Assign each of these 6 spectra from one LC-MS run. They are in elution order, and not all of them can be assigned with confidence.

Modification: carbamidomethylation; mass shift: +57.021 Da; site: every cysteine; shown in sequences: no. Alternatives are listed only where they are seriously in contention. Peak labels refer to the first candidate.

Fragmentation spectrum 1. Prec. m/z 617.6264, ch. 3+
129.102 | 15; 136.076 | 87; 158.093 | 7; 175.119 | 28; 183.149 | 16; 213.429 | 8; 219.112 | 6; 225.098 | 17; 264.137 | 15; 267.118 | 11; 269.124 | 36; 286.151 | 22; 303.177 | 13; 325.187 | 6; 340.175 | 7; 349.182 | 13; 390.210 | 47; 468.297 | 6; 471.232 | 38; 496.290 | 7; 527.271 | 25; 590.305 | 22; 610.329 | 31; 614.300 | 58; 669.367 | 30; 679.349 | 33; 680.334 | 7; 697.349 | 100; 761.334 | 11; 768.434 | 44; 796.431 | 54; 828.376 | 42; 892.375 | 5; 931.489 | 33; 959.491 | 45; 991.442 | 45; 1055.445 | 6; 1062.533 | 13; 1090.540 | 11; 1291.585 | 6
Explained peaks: -
Best hit: no reliable match

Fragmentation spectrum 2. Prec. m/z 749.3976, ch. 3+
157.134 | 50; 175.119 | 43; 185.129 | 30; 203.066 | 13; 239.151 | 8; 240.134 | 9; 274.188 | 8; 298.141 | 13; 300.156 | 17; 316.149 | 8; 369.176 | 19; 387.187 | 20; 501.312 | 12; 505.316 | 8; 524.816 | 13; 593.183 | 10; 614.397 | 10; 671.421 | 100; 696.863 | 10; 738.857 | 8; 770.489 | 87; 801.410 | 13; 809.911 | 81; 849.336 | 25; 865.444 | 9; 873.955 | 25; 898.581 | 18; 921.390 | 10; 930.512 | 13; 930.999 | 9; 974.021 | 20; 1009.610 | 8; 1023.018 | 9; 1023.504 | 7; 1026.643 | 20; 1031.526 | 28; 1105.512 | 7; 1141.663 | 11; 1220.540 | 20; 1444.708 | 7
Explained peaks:
y1 175.12
y2 274.19
y4 501.31
y5 614.40
y6 671.42
y7 770.49
y8 898.58
y9 1026.64
y10 1141.66
y12 2+ 696.86
y14 2+ 809.91
y15 2+ 873.96
y16 2+ 930.51
y17 2+ 974.02
y18 2+ 1031.53
b2 185.13
b3 300.16
b4 387.19
b10 1105.51
b11 1220.54
b13 2+ 738.86
y9-NH3 1009.61
y9-NH3 2+ 505.32
y15-NH3 2+ 865.44
y18-NH3 2+ 1023.02
b4-H2O 369.18
a2 157.13
internal DS 203.07
internal LDS-H2O 298.14
internal LDS 316.15
internal PEND(+21.98)D 593.18
Best hit: ALDSLKPENDDQKVGINIVR with a sodium ion in place of a proton (+21.982 Da) (unlocalised) (0.90)

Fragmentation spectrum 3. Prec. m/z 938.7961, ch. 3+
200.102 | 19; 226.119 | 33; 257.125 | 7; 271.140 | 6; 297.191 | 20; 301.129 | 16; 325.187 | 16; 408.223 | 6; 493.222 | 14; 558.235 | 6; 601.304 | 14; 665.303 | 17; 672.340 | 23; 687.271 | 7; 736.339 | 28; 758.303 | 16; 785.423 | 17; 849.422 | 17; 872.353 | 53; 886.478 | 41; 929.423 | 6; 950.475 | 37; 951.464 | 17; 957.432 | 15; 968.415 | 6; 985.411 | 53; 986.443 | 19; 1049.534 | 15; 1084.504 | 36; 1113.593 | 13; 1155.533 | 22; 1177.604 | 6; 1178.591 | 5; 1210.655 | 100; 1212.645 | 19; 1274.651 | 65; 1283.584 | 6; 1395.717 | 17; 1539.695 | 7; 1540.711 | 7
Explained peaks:
y6 665.30
y7 736.34
y8 849.42
y9 950.48
y10 1049.53
y12 1177.60
y13 1274.65
b2 301.13
b8 986.44
b14 1540.71
y6-CH4SO 601.30
y7-CH4SO 672.34
y8-CH4SO 785.42
y9-CH4SO 886.48
y12-CH4SO 1113.59
y13-CH4SO 1210.66
internal PGA 226.12
internal QAG 257.13
internal AQA 271.14
internal PGAV 325.19
Best hit: YHE(+14.02)QE(+14.02)ASIVAQAGQPGAVTIATNM(+15.99)AGR (0.30)

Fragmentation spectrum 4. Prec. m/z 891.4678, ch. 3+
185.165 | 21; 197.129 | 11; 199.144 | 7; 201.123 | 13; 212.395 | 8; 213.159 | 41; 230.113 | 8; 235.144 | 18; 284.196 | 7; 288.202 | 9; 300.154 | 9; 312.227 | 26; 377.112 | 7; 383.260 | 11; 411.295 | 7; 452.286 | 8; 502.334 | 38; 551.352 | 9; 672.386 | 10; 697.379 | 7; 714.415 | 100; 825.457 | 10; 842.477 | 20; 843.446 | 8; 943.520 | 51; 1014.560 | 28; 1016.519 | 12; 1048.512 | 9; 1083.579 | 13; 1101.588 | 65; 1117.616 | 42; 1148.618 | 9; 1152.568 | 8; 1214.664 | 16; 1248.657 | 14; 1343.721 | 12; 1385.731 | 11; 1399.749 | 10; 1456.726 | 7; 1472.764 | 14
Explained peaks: -
Best hit: no reliable match

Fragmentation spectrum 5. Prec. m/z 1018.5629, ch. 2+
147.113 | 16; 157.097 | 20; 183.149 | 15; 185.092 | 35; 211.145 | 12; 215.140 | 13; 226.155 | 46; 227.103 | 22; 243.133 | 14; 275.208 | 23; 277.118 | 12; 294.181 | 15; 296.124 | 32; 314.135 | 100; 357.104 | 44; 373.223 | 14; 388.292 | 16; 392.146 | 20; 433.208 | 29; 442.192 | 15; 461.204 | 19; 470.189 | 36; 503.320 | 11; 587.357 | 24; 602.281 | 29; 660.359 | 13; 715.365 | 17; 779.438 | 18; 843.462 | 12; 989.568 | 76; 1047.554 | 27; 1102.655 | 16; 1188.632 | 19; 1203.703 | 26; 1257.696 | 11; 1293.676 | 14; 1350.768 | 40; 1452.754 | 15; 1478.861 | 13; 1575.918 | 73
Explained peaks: -
Best hit: unidentified

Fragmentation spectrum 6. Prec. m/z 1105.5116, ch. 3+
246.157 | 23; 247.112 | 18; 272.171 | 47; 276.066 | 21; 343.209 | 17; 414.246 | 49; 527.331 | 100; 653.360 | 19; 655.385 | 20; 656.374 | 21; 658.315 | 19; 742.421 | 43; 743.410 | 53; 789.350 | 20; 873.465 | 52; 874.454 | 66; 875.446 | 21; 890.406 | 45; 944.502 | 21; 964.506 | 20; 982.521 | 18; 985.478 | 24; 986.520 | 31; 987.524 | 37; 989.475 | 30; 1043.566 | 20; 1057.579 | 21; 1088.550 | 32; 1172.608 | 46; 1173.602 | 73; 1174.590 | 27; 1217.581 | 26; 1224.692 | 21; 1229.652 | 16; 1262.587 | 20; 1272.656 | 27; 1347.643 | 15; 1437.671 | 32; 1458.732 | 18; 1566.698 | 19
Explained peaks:
y2 272.17
y3 343.21
y4 414.25
y6 658.32
y7 789.35
y8 890.41
y9 989.48
y10 1088.55
y11 1217.58
y13 1437.67
y14 1566.70
b2 247.11
Best hit: VM(+15.99)VSEIDPICALQ(+0.98)AAMEGYEVVTMEDAAPR picked at isotope +2 (0.70) / VM(+15.99)VSEIDPICALQAAMEGYEVVTMEDAAPR picked at isotope +3 (0.20)
Either deamidation, or the instrument picked a heavier isotope.

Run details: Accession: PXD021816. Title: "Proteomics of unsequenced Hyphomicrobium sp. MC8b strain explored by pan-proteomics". Derived from Hyphomicrobium sp. MC8b. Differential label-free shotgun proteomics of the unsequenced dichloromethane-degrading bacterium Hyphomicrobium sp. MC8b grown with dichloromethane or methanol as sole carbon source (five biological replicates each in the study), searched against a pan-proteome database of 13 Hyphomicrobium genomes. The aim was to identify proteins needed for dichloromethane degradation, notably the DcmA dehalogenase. Conditions of this sample: strain: MC8b; material: cells; medium: mineral minimal medium; time: exponential phase; genome: PRJEB40967. Digestion protease: trypsin. Run on Q Exactive HF.